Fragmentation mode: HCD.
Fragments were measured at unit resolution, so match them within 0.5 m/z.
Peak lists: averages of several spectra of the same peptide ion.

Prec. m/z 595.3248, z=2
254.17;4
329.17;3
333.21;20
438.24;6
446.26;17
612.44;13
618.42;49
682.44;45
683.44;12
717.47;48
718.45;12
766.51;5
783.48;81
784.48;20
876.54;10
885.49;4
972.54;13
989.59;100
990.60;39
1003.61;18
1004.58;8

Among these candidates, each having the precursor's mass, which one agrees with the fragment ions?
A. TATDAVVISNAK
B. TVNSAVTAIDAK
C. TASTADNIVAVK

TVNSAVTAIDAK (B).

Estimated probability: 0.99
Labelled peaks: 333.21 y3, 438.24 y9^2+, 446.26 y4, 618.42 y6, 717.47 y7, 718.45 y7 M+1, 972.54 b10, 989.59 y10, 990.60 y10 M+1